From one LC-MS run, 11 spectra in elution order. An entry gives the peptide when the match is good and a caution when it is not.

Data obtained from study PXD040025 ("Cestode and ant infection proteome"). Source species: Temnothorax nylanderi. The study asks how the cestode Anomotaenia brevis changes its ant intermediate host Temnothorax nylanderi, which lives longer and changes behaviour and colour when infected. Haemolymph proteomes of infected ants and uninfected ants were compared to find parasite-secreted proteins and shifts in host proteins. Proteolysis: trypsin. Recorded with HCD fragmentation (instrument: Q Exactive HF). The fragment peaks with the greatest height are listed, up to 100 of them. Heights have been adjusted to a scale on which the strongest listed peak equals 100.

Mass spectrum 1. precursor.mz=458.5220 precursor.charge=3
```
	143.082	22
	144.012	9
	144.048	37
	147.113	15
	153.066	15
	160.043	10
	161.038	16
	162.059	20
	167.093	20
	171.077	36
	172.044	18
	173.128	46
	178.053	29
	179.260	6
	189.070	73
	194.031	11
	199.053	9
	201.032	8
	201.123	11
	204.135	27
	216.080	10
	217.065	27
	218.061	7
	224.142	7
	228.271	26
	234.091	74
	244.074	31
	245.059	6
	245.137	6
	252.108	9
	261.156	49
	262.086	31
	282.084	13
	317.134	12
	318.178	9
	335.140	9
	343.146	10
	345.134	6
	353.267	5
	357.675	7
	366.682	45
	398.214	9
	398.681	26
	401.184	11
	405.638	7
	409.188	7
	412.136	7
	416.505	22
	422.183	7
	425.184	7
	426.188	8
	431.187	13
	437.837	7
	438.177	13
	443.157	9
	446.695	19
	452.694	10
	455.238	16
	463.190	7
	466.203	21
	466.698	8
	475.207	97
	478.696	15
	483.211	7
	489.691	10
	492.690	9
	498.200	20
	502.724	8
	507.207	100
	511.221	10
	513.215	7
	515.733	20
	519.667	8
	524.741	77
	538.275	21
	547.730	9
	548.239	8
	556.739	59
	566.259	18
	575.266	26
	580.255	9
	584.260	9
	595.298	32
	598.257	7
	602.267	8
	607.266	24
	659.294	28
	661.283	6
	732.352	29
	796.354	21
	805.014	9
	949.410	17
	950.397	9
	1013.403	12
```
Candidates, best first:
1. C[+57.0215]TVGC[+57.0215]HGM[+15.9949]H[+57.0215]GGK: moderate, 70%
2. other: very low, 30%
Neutral mass: 1372.544 Da
Explained peaks: y1 (147.113), y2 (204.135), a2 (234.091), b2-H2O (244.074), y3 (261.156), b2 (262.086), b3-H2O (343.146), y7-CH4SO^2 (366.682), y7^2 (398.681), y8-CH4SO^2 (446.695), y4 (455.238), y9-CH4SO^2 (475.207), y8^2 (478.696), y9^2 (507.207), y10-CH4SO^2 (524.741), y5-CH4SO (538.275), y10^2 (556.739), y11-CH4SO^2 (575.266), y6-CH4SO (595.298), y11-H2O^2 (598.257), y5 (602.267), y11^2 (607.266), y6 (659.294), y7-CH4SO (732.352), y7 (796.354), y9-CH4SO (949.410), y9 (1013.403)

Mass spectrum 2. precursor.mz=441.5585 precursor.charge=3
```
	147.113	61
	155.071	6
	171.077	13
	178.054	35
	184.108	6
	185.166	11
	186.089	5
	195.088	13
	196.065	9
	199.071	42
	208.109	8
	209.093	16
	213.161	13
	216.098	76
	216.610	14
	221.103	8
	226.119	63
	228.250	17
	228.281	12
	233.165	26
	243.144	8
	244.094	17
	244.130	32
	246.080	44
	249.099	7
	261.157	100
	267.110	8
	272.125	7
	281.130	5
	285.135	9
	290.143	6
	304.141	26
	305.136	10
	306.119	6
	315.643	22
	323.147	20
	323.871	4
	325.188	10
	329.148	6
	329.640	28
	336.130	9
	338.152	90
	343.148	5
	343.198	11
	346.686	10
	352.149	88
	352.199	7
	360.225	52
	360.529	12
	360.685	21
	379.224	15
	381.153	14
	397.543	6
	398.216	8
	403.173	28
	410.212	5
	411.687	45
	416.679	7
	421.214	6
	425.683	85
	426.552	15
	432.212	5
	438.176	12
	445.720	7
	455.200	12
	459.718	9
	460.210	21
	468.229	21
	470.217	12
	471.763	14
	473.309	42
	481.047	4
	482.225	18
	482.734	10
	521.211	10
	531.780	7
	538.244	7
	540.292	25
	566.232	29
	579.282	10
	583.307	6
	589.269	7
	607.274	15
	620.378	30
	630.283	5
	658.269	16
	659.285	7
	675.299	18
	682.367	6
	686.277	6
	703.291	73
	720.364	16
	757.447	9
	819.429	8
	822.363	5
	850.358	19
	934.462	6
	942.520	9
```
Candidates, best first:
1. [+57.0215]-GEHGQHFIVNK: moderate, 65%
2. GE[+57.0215]HGQHFIVNK: very low, 5%
3. other: very low, 30%
The fragments leave the site open.
Neutral mass: 1321.654 Da
Explained peaks (top candidate): y1 (147.113), int. IV-CO (185.166), int. GQ (186.089), int. HG (195.088), int. IV (213.161), a2 (216.098), y2-H2O (243.144), b2 (244.094), y2-NH3 (244.130), int. EH-H2O (249.099), y2 (261.157), int. EH (267.110), int. HF (285.135), int. HGQ (323.147), b6-H2O^2 (343.148), y3-NH3 (343.198), b6^2 (352.149), y3 (360.225), y9^3 (360.529), y6^2 (379.224), b3 (381.153), int. HFI (398.216), b7-H2O^2 (416.679), b7^2 (425.683), b4 (438.176), int. GQHF (470.217), y8^2 (471.763), y4 (473.309), b8^2 (482.225), y9-NH3^2 (531.780), y9^2 (540.292), b5 (566.232), y5 (620.378), a6 (675.299), b6 (703.291), a7 (822.363), b7 (850.358), y8 (942.520)

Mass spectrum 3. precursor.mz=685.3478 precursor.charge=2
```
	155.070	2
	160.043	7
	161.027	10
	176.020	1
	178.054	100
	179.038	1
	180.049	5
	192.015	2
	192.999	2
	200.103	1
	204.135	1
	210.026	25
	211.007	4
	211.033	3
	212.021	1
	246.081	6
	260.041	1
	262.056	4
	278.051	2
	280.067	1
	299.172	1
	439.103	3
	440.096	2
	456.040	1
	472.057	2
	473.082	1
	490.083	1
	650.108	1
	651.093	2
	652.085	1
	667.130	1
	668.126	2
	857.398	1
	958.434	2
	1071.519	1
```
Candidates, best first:
1. QAVLTAAHC[+57.0215]VN[+0.9840]GK: low, 45%
2. other: low, 55%
Neutral mass: 1368.681 Da
Explained peaks: b2 (200.103), y2 (204.135), b3 (299.172), y8 (857.398), y9 (958.434), y10 (1071.519)

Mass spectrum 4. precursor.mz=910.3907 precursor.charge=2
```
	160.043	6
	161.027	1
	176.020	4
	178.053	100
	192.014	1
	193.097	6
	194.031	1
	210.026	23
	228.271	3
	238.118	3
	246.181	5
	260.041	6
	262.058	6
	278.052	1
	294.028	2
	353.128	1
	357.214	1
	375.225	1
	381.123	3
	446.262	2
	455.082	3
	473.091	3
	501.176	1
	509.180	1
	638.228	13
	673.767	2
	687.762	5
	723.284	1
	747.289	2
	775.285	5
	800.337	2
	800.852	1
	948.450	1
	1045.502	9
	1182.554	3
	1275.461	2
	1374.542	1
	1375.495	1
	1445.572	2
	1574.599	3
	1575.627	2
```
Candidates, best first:
1. [+57.0215]-YC[+57.0215]QEHPC[+57.0215]ENVAEVK: high, 90%
Calculated mass: 1818.7665 Da
Mass error: +0.2 ppm
Neutral mass: 1818.767 Da
Explained peaks: a1 (193.097), y2 (246.181), a2 (353.128), y3-H2O (357.214), y3 (375.225), b2 (381.123), y4 (446.262), int. PC[+57.0215]EN (501.176), b3 (509.180), b4 (638.228), b10^2 (687.762), b11^2 (723.284), a5 (747.289), b5 (775.285), y13^2 (800.337), y8 (948.450), y9 (1045.502), y10 (1182.554), b9 (1275.461), b10 (1374.542), b11 (1445.572), b12 (1574.599)

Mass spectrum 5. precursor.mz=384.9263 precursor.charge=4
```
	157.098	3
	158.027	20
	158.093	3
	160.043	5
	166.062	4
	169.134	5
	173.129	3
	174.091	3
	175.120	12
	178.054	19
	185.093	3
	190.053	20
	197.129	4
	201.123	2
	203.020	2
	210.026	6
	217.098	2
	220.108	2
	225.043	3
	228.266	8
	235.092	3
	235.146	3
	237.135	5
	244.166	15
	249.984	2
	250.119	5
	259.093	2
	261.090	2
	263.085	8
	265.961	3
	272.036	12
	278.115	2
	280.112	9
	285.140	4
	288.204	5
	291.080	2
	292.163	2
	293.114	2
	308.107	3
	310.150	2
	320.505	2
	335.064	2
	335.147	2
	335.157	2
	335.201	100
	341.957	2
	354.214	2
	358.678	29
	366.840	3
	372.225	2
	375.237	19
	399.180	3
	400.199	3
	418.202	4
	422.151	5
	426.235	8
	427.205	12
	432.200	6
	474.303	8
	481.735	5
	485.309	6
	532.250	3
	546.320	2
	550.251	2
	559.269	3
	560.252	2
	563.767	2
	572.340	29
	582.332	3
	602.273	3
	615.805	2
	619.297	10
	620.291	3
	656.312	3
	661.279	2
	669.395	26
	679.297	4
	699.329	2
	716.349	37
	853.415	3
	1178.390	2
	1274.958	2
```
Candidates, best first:
1. C[+57.0215]FNYVHPSH[+57.0215]YR: moderate, 70%
2. other: very low, 30%
Neutral mass: 1535.676 Da
Explained peaks: y1-NH3 (158.093), y1 (175.120), a2 (280.112), y6^3 (285.140), b2 (308.107), y4^2 (310.150), y5^2 (358.678), int. YVH (400.199), y6-H2O^2 (418.202), b3 (422.151), y6^2 (427.205), y4-NH3 (602.273), y4 (619.297), y5-NH3 (699.329), y5 (716.349), y6 (853.415)

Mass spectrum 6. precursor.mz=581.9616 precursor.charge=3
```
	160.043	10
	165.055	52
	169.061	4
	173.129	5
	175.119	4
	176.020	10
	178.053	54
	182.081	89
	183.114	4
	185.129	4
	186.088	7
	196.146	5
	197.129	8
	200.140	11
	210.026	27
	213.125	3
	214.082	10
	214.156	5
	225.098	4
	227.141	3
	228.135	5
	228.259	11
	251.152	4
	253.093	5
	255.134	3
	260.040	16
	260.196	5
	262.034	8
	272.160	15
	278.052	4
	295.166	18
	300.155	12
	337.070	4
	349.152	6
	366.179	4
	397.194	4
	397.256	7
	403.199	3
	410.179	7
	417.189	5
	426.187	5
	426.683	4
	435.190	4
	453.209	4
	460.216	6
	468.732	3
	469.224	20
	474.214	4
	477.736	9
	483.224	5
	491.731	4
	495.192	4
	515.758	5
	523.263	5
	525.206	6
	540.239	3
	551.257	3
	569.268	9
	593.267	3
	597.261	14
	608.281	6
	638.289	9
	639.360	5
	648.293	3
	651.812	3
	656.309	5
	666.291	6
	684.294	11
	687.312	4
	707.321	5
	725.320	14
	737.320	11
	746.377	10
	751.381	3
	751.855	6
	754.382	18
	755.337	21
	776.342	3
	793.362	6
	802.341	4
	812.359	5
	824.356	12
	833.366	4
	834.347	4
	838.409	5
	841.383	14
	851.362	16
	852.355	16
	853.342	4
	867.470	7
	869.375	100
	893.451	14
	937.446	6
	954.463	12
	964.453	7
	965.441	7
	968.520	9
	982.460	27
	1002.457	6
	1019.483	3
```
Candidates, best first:
1. [+57.0215]-LEYGQQTIDNQHLK: very low, 35%
2. other: moderate, 65%
Neutral mass: 1742.863 Da
Explained peaks: y2 (260.196), a2 (272.160), b2 (300.155), y3 (397.256), y5 (639.360), b5 (648.293), y6 (754.382), b6 (776.342), y7 (867.470), y8 (968.520)

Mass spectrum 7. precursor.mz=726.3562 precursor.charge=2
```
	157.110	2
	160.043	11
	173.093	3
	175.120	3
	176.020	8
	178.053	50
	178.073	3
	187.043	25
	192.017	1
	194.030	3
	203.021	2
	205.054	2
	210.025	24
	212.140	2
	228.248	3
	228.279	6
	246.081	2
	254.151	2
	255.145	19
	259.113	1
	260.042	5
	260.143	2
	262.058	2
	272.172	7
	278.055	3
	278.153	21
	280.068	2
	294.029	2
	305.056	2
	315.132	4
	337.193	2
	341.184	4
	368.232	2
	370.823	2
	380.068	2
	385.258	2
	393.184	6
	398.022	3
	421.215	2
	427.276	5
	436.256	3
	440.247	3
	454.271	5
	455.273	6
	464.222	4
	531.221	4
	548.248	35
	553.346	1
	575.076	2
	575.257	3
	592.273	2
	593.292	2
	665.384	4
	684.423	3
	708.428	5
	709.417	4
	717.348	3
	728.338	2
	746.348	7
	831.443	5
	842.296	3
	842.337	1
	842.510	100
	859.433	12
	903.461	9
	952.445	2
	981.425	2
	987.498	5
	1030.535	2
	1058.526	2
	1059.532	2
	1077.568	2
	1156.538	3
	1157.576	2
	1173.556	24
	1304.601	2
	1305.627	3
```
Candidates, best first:
1. RFEDPTIQADMK as its M+1 isotope: very high, 99%
Calculated mass: 1449.6922 Da
Neutral mass: 1450.698 Da (M+1 peak)
Explained peaks: y2-H2O (260.143), y2 (278.153), int. QAD (315.132), y3 (393.184), b7-H2O^2 (421.215), y4 (464.222), b4-NH3 (531.221), b4 (548.248), y5-NH3 (575.257), y5 (592.273), precursor-NH3^2 (717.348), b6-H2O (728.338), b6 (746.348), a7 (831.443), b7 (859.433), y8 (903.461), b8 (987.498), a9 (1030.535), b9 (1058.526), b9 M+1 (1059.532), b10-NH3 (1156.538), b10 (1173.556), b11 (1304.601)

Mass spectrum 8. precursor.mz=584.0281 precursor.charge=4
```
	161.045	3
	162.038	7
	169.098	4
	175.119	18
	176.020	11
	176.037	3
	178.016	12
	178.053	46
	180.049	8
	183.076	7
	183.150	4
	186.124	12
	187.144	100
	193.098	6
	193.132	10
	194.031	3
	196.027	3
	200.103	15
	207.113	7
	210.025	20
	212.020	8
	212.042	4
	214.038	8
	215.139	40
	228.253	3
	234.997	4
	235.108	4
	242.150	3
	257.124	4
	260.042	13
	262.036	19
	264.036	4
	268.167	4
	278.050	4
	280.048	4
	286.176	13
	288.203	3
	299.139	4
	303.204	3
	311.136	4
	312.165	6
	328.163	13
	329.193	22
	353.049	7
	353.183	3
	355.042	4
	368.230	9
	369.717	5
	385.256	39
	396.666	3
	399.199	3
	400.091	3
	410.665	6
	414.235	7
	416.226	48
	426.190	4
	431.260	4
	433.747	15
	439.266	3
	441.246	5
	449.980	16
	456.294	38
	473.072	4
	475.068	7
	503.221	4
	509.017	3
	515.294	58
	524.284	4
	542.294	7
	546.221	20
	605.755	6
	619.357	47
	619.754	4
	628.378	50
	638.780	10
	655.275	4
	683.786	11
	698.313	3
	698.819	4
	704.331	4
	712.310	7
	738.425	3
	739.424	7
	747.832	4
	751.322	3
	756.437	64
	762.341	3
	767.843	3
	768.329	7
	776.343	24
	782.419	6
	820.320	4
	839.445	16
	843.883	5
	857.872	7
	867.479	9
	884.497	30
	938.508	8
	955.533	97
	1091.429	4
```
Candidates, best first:
1. GKPSC[+57.0215]HSGH[+57.0215]VGDFAGYYAPIR: very low, 35%
2. GKPSC[+57.0215]H[+57.0215]SGHVGDFAGYYAPIR: very low, 35%
3. other: very low, 30%
The fragments leave the site open.
Neutral mass: 2332.083 Da
Explained peaks (top candidate): b2-NH3 (169.098), y1 (175.119), b2 (186.124), y3^2 (193.132), y2 (288.203), b4-NH3 (353.183), y3-NH3 (368.230), y3 (385.256), b12^3 (426.190), y4-NH3 (439.266), y4 (456.294), b9^2 (503.221), y5 (619.357), b12^2 (638.780), b13^2 (712.310), b14^2 (747.832), b15^2 (776.343), y6 (782.419), y7 (839.445), b16^2 (857.872)

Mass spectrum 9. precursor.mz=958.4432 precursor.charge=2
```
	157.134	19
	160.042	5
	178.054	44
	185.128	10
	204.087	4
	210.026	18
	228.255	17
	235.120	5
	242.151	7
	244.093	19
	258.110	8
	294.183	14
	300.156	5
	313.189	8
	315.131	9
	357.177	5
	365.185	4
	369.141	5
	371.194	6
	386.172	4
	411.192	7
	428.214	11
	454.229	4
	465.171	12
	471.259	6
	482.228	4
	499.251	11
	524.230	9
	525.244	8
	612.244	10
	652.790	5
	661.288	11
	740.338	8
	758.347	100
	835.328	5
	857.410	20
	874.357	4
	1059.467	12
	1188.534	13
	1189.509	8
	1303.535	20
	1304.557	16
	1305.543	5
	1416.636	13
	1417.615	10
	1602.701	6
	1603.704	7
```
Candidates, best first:
1. ALQDALDESDVPHDDFK as its M+1 isotope: very high, 99%
Calculated mass: 1913.8643 Da
Neutral mass: 1914.872 Da (M+1 peak)
Explained peaks: a2 (157.134), b2 (185.128), int. PH (235.120), int. LQ (242.151), int. QD (244.093), y2 (294.183), int. DAL (300.156), b3 (313.189), int. QDA (315.131), int. LQD (357.177), b4-NH3 (411.192), b4 (428.214), int. PHDD (465.171), a5 (471.259), b5-NH3 (482.228), b5 (499.251), y4 (524.230), int. PHDDF (612.244), y5 (661.288), y6-H2O (740.338), y6 (758.347), y7 (857.410), y9 (1059.467), y10 (1188.534), y11 (1303.535), y12 (1416.636), y14 (1602.701), b15-H2O (1603.704)

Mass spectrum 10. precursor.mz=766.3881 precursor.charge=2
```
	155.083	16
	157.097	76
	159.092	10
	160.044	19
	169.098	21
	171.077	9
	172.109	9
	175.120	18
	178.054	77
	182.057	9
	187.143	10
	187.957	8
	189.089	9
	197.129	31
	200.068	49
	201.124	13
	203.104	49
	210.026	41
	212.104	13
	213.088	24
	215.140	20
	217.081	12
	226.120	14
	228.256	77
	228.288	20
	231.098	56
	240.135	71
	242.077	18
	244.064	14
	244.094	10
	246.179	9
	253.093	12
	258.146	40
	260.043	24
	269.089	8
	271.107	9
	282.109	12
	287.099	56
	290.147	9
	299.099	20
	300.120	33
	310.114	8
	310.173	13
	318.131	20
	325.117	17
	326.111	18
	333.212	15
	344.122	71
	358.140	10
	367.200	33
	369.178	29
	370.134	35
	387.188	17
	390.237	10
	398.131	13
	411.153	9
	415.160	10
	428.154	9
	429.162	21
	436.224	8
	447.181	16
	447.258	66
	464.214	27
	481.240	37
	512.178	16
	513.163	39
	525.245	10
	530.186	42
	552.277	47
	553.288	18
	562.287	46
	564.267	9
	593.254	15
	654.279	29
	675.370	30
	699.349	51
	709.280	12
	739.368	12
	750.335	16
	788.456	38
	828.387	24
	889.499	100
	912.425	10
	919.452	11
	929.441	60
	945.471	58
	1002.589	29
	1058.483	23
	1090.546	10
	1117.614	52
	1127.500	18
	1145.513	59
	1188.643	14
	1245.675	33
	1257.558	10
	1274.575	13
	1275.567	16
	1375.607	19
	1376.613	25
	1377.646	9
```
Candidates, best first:
1. [+57.0215]-DNGADITLIDGGSVK: very low, 35%
2. D[+57.0215]NGADITLIDGGSVK: very low, 30%
3. other: very low, 35%
The fragments leave the site open.
Neutral mass: 1530.762 Da
Explained peaks (top candidate): int. GAD (244.094), y2 (246.179), b2-H2O (269.089), b2 (287.099), b3-H2O (326.111), y3 (333.212), b3 (344.122), int. NGAD (358.140), y4 (390.237), b4-NH3 (398.131), b4 (415.160), y5 (447.258), b5-H2O (512.178), b5-NH3 (513.163), b5 (530.186), y6 (562.287), y7 (675.370), y8 (788.456), y9 (889.499), y10 (1002.589), y11 (1117.614), y12 (1188.643), y13 (1245.675)

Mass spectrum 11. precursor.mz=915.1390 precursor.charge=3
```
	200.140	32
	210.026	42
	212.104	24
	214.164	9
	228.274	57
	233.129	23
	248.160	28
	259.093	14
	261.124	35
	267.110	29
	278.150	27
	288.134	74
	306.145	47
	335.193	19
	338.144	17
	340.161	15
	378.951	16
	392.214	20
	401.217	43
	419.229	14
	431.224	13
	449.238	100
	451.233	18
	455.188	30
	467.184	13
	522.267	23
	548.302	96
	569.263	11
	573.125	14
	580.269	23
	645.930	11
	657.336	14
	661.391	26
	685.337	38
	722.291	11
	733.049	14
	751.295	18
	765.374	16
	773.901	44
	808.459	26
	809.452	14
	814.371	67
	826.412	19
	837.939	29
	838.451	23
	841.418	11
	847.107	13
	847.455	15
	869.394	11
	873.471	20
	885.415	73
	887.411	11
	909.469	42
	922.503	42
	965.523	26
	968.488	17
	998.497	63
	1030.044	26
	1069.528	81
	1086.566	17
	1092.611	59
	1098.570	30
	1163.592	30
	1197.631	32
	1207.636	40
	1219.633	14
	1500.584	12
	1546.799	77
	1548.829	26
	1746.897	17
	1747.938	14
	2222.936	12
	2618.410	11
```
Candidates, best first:
1. [+57.0215]-FTLEHEAIAKPNQDGLNFIVGGSTK: moderate, 70%
2. other: very low, 30%
Neutral mass: 2742.395 Da
Explained peaks: int. AK (200.140), int. PN (212.104), y2 (248.160), int. EH (267.110), a2 (278.150), b2-H2O (288.134), b2 (306.145), y3 (335.193), int. PNQ (340.161), y4 (392.214), b3-H2O (401.217), b3 (419.229), y5-H2O (431.224), y5 (449.238), int. HEAI (451.233), int. PNQD (455.188), y6 (548.302), a5 (657.336), y7 (661.391), b5 (685.337), y15-NH3^2 (765.374), y15^2 (773.901), y8 (808.459), b6 (814.371), b14^2 (826.412), y16^2 (837.939), y24^3 (847.107), y17^2 (873.471), b7 (885.415), precursor-NH3^3 (909.469), y9 (922.503), y19^2 (965.523), b17^2 (968.488), b8 (998.497), y20^2 (1030.044), b9 (1069.528), y11 (1092.611), b19^2 (1098.570), b10 (1197.631), y12 (1207.636), y23^2 (1219.633), y15 (1546.799)